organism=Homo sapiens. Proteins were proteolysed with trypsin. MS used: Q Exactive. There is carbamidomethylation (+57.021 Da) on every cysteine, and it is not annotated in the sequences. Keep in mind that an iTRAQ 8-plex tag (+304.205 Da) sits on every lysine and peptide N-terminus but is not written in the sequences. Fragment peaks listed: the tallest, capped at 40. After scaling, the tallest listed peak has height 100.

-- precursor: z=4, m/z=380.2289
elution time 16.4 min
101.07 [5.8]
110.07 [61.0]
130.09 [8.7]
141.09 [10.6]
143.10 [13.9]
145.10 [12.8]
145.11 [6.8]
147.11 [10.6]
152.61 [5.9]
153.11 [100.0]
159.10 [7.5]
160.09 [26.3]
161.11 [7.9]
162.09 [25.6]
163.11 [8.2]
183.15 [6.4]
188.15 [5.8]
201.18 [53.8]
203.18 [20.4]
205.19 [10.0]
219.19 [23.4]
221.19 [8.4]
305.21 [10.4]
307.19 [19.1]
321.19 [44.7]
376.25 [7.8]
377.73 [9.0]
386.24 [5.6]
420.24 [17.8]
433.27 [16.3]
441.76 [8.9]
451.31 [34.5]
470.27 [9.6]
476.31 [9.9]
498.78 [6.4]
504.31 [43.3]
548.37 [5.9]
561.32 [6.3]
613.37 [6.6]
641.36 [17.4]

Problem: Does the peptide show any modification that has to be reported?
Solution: The answer is no.

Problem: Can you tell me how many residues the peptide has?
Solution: Number of residues: 10.

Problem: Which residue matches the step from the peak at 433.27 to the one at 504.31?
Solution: Between the peaks lies a gap of 71.04, matching alanine (A), for which the residue mass is 71.04.

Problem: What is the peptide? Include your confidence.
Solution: AGAHLQGGAK - 99%

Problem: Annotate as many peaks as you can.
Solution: 101.07 [immonium Q], 110.07 [immonium H], 305.21 [intact tag], 321.19 [b4++], 376.25 [b1+], 377.73 [b5++], 433.27 [b2+], 441.76 [b6++], 451.31 [y1+], 470.27 [b7++], 476.31 [a3+], 498.78 [b8++], 504.31 [b3+], 613.37 [a4+], 641.36 [b4+]

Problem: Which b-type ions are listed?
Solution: b1, b2, b3, b4, b5, b6, b7 and b8.

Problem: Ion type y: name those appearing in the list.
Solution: y1.

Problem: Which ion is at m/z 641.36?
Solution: At m/z 641.36 the ion is b4+, which denotes the first 4 residues (AGAH), charge 1+.